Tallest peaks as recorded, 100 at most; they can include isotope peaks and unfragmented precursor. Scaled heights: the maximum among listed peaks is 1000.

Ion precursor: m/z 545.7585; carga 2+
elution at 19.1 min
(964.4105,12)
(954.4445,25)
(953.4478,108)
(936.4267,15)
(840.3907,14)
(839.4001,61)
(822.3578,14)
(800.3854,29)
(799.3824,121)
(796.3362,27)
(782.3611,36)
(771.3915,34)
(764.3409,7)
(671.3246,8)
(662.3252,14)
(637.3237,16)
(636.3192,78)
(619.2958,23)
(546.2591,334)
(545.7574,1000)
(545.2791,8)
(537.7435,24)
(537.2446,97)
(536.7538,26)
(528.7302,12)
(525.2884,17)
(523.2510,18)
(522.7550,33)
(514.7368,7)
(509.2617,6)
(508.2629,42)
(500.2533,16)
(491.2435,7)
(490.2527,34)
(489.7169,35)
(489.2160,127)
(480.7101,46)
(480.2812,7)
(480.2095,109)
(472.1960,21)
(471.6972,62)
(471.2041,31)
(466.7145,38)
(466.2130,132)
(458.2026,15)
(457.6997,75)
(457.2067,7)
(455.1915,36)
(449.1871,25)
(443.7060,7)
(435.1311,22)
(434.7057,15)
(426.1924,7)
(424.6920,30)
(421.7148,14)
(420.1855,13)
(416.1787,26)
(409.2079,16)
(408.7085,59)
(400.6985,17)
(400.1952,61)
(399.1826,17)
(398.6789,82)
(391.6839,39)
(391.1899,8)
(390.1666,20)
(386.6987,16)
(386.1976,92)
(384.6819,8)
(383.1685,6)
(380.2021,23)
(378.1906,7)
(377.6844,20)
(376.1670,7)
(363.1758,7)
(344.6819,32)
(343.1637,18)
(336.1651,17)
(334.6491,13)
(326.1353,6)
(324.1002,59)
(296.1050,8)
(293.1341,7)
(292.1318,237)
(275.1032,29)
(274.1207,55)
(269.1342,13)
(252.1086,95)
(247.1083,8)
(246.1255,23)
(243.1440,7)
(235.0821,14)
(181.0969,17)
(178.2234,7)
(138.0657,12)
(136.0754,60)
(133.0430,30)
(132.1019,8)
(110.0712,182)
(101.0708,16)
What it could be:
* HNKQQYC[Carbamidomethyl]L | confident, 99%
Modifications: carbamidomethylation on C7 | Chemical formula: C46H71N15O14S | Theoretical neutral mass: 1089.5026 Da | Precursor mass error: -0.1 ppm | Specificity: one end was not made by the enzyme | Residues whose order the peaks leave open: none
Explained peaks: 101.0708 [immonium Q], 110.0712 [immonium H], 132.1019 [y1+], 133.0430 [immonium C(cam)], 136.0754 [immonium Y], 235.0821 [b2-NH3+], 243.1440 [int NK], 252.1086 [b2+], 274.1207 [y2-H2O+], 292.1318 [y2+], 293.1341 [y2+ isotope], 296.1050 [int YC[Carbamidomethyl]-CO], 324.1002 [int YC[Carbamidomethyl]], 363.1758 [b3-NH3+], 380.2021 [b3+], 391.1899 [b6-H2O++], 391.6839 [b6-NH3++], 400.1952 [b6++], 400.6985 [b6++ isotope], 420.1855 [int QQY], 455.1915 [y3+], 471.2041 [b7-H2O++], 471.6972 [b7-NH3++], 472.1960 [b7-NH3++ isotope], 480.2095 [b7++], 480.7101 [b7++ isotope], 490.2527 [b4-H2O+], 508.2629 [b4+], 509.2617 [b4+ isotope], 536.7538 [prec-H2O++], 537.2446 [prec-NH3++], 537.7435 [prec-NH3++ isotope], 545.7574 [prec++], 546.2591 [prec++ isotope], 619.2958 [b5-NH3+], 636.3192 [b5+], 637.3237 [b5+ isotope], 771.3915 [a6+], 782.3611 [b6-NH3+], 799.3824 [b6+], 800.3854 [b6+ isotope], 839.4001 [y6+], 936.4267 [y7-NH3+], 953.4478 [y7+], 954.4445 [y7+ isotope]

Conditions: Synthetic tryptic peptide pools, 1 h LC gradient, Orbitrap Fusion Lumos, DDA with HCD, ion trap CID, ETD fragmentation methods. Conditions of this sample: run type: standard; material: synthetic tryptic peptide pool. Note that fragmentation was by HCD. No biological sample was used; the peptides were synthesised.